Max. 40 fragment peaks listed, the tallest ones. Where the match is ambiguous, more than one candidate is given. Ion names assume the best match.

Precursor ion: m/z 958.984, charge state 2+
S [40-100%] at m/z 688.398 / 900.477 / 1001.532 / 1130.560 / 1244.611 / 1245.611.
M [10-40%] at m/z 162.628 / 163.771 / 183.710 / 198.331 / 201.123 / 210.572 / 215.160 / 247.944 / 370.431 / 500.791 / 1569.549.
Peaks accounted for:
ion	m/z
y6	688.398
y8 +PD	900.477
y9 +T	1001.532
y10 +E	1130.560
y11 +N	1244.611
b2 +SL	201.123
y11 isotope	1245.611
Top hit: SLMDLINETPDEILGTR
Match probability: 90%
Theoretical neutral mass: 1915.9561 Da
Explained intensity: 57%
Cleavages seen: 6 of 16
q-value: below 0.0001
Source protein: Phosphohexomutase (Fjoh_0266, A5FNC2)
Residues the ladder does not order: S1-L2, M3-I6, P10-D11, E12-R17

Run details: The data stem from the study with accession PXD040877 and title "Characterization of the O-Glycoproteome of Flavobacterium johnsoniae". The specimen is from Flavobacterium johnsoniae UW101. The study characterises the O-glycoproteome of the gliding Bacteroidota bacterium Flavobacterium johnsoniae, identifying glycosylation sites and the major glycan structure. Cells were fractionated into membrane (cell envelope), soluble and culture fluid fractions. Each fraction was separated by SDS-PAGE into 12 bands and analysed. Sample conditions: strain: UW101; extract: SDS-PAGE gel bands, trypsin digest. The digestion used trypsin. Acquisition was done on Orbitrap Fusion Lumos.